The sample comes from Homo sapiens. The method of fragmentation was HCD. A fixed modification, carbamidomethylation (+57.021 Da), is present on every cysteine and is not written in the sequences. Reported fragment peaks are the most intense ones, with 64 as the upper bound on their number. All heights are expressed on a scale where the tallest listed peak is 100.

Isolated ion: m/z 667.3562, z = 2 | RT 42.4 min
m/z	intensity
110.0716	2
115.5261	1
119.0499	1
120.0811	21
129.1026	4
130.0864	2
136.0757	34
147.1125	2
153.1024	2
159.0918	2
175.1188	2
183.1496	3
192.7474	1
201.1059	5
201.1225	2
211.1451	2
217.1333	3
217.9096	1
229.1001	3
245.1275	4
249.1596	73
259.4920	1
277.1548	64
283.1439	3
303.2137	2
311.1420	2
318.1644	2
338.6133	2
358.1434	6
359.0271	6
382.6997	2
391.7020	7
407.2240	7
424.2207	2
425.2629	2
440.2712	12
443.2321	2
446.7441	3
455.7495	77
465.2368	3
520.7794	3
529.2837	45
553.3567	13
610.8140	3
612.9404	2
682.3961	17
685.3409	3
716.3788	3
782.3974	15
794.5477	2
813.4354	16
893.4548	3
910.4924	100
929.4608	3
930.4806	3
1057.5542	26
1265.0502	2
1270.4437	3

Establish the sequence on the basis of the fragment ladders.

With a charge of 2+, the precursor at m/z 667.3562 amounts to 1332.698 Da as a neutral molecule.

y series read C-terminus first; origin at water plus a proton (19.018):
y1 147.1125: +128.0947 = K
y2 303.2137: +156.1012 = R
y3 440.2712: +137.0575 = H
y4 553.3567: +113.0855 = L/I
y5 682.3961: +129.0394 = E
y6 813.4354: +131.0393 = M
y7 910.4924: +97.0570 = P
y8 1057.5542: +147.0618 = F
Gap from the last y ion to MH+: 276.15 = a gap that may be L/I + Y (this step gives no order)

In the b series, reading runs from the N-terminus and begins at a proton (1.007):
b2 277.1548: +276.1475 = a gap that may be L/I + Y (this step gives no order)
b3 424.2207: +147.0659 = F

Partial sequence: <gap 276.1475>FPMELHRK. I and L are not distinguished.

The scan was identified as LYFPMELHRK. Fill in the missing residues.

276.1475 = LY (calculated 276.147)
Whole peptide: calculated 1332.701 Da, measured 1332.698.

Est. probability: 0.99
Explained peaks: 147.1125 y1, 303.2137 y2, 440.2712 y3, 553.3567 y4, 682.3961 y5, 813.4354 y6, 407.2240 y6++, 910.4924 y7, 455.7495 y7++, 1057.5542 y8, 529.2837 y8++, 610.8140 y9++, 277.1548 b2, 424.2207 b3, 129.1026 y1-H2O, 130.0864 y1-NH3, 893.4548 y7-NH3, 446.7441 y7-H2O++, 249.1596 a2, 201.1059 internal-PM-CO, 217.1333 internal-FP-CO, 229.1001 internal-PM, 245.1275 internal-FP, 358.1434 internal-PME, 110.0716 H immonium, 120.0811 F immonium, 136.0757 Y immonium